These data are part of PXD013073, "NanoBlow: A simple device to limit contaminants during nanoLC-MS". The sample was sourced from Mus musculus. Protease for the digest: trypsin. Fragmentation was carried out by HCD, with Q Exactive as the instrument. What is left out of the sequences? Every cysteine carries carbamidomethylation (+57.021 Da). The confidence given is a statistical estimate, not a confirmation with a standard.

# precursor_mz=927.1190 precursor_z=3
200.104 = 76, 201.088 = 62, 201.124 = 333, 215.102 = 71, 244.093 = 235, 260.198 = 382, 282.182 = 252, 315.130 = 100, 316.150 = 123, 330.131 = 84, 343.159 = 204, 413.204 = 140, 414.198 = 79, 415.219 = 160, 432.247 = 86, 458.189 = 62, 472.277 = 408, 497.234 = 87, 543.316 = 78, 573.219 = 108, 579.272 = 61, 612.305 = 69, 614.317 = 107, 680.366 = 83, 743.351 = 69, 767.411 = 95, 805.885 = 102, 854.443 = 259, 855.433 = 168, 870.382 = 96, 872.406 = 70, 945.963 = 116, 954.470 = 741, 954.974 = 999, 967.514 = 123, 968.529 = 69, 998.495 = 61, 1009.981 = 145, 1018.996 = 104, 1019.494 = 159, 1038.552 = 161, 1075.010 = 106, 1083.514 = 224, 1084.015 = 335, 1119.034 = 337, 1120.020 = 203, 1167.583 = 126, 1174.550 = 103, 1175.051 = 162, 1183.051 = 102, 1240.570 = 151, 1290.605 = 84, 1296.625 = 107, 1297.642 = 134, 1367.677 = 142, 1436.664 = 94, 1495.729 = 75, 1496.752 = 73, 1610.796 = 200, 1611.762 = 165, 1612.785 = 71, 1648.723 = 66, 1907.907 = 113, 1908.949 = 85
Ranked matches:
- VTVDQAEEPTVDQAEEAISSHAPDLK (confidence 99%)
Modified residues: none | Elemental formula: C117H187N31O47 | Mass error: +5.6 ppm | Intensity explained: 84% | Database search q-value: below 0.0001 | Order taken from the database: V1-T2, Q5-A6, P9-T10, P23-D24, L25-K26
Explained peaks: 200.104 (int(QA)), 201.088 (int(AE)), 201.124 (b2), 215.102 (int(VD)), 244.093 (int(DQ)), 260.198 (y2), 282.182 (b3-H2O), 315.130 (int(DQA)), 316.150 (int(TVD)), 330.131 (int(AEE)), 343.159 (int(VDQ)), 413.204 (int(PTVD)), 414.198 (int(VDQA)), 415.219 (b4), 458.189 (int(QAEE)), 472.277 (y4), 543.316 (y5), 614.317 (b6), 680.366 (y6), 743.351 (b7), 767.411 (y7), 805.885 (y15 2+), 854.443 (y8), 855.433 (y16 2+), 872.406 (b8), 945.963 (y18-NH3 2+), 954.470 (y18 2+), 954.974 (y18 2+ isotope), 967.514 (y9), 1009.981 (y19-H2O 2+), 1018.996 (y19 2+), 1019.494 (y19 2+ isotope), 1038.552 (y10), 1075.010 (y20-NH3 2+), 1083.514 (y20 2+), 1084.015 (y20 2+ isotope), 1119.034 (b21 2+), 1167.583 (y11), 1174.550 (y22-NH3 2+), 1175.051 (y22-NH3 2+ isotope), 1183.051 (y22 2+), 1240.570 (y23 2+), 1296.625 (y12), 1367.677 (y13), 1495.729 (y14), 1610.796 (y15), 1907.907 (y18)